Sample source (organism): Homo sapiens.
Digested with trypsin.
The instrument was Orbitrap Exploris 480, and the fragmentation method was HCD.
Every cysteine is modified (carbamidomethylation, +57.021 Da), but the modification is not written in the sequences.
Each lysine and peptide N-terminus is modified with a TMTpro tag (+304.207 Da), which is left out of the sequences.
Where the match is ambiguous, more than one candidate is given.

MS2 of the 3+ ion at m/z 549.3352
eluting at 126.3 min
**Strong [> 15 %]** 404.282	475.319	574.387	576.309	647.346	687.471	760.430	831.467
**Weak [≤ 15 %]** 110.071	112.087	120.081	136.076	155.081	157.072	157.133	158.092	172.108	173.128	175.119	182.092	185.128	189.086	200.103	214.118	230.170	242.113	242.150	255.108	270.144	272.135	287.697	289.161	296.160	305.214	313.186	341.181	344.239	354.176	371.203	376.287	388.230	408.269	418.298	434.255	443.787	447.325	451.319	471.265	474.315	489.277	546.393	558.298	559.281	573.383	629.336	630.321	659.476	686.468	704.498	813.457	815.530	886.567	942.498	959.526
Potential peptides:
1) VAVLQALASTVNR | 0.99
Modified residues: only the fixed ones
Elemental formula: C66[13C]7H129N19[15N]2O21
Calculated mass: 1644.9847 Da
Error: -0.6 ppm
Explained intensity: 86%
Bond coverage: 12 of 12
Organism: Homo sapiens
Precursor neutral mass: 1644.984 Da
Residues whose order the peaks leave open: none
Explained peaks:
immonium R-NH3 112.087
int(AL-CO) 157.133
y(1)-NH3+ 158.092
int(QA-CO) 172.108
y(1)+ 175.119
int(AL) 185.128
int(ST) 189.086
int(QA) 200.103
int(VN) 214.118
int(LQ) 242.150
y(2)-NH3+ 272.135
y(2)+ 289.161
whole tag 305.214
int(LQA) 313.186
y(3)-NH3+ 371.203
a(1)+ 376.287
y(3)+ 388.230
b(1)+ 404.282
a(2)+ 447.325
y(4)-H2O+ 471.265
b(2)+ 475.319
y(4)+ 489.277
a(3)+ 546.393
y(5)-H2O+ 558.298
y(5)-NH3+ 559.281
b(3)+ 574.387
y(5)+ 576.309
y(6)-H2O+ 629.336
y(6)-NH3+ 630.321
y(6)+ 647.346
a(4)+ 659.476
b(4)+ 687.471
y(7)+ 760.430
y(8)-H2O+ 813.457
b(5)+ 815.530
y(8)+ 831.467
b(6)+ 886.567
y(9)-NH3+ 942.498
y(9)+ 959.526